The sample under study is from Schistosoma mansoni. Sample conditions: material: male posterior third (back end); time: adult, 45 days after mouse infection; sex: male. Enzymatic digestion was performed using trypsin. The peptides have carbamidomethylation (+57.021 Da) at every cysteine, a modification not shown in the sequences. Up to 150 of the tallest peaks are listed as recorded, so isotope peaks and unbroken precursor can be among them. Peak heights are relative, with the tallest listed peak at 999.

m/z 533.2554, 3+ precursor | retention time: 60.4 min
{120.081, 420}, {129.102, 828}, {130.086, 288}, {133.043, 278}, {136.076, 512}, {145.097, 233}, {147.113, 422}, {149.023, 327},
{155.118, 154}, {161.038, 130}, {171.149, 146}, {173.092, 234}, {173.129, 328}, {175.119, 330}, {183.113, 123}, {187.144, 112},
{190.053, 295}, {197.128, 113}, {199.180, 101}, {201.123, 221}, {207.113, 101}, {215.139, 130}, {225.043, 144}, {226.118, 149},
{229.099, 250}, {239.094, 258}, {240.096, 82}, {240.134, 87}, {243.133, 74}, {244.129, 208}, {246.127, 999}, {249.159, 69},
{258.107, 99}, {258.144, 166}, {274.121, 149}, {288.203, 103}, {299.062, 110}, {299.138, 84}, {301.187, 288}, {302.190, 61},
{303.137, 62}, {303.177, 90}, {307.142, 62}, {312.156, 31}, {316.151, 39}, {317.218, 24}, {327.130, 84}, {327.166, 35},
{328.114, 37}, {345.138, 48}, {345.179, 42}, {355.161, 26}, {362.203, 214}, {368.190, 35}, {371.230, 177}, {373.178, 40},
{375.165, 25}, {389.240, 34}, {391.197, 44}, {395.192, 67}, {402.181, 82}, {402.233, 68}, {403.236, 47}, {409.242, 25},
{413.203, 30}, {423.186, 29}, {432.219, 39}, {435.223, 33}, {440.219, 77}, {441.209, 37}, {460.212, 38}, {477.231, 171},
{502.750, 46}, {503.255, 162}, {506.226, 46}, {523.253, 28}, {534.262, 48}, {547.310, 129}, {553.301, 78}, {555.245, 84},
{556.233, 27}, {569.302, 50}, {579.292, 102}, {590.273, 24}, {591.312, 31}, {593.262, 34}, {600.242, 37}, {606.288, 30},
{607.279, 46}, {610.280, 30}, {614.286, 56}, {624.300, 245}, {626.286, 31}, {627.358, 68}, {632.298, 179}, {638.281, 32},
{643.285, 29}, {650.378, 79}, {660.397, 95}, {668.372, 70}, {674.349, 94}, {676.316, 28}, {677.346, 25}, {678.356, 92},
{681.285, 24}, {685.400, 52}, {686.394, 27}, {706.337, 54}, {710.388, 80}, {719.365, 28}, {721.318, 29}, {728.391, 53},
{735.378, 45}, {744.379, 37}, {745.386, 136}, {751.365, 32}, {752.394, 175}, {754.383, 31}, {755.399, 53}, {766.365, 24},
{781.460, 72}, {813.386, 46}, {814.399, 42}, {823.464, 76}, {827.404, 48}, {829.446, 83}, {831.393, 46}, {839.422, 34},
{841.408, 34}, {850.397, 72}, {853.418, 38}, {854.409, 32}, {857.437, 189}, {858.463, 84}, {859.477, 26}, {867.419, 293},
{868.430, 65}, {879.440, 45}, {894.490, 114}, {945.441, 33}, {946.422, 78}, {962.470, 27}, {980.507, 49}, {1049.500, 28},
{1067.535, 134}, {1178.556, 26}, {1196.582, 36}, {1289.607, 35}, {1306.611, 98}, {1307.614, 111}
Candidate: CLQESIDKFDSQK (99%)
Formula: C67H108N18O25S; Share of listed intensity explained: 36%; Cleavages seen: 11 of 12; Neutral mass: 1596.744 Da; Stretches of unproven order: S11-Q12
Fragment assignments: [(246.127, "a2+"), (129.102, "y1-H2O+"), (147.113, "y1+"), (120.081, "imm. F"), (867.419, "y7+"), (130.086, "y1-NH3+"), (133.043, "a1+"), (624.300, "y5+"), (173.092, "y3-NH3++"), (362.203, "y3+"), (752.394, "y6+"), (477.231, "y4+"), (258.144, "y2-NH3+"), (274.121, "b2+"), (1067.535, "y9+"), (1307.614, "y11-NH3+"), (327.130, "int. QES-H2O"), (402.181, "b3+"), (850.397, "y7-NH3+"), (868.430, "y7+ isotope"), (980.507, "y8+"), (345.138, "int. QES"), (506.226, "int. DKFD"), (391.197, "int. DKF"), (345.179, "y3-NH3+"), (316.151, "int. SID"), (600.242, "b5-H2O+"), (1196.582, "y10+"), (368.190, "y6-NH3++"), (606.288, "y5-H2O+"), (719.365, "y12++")]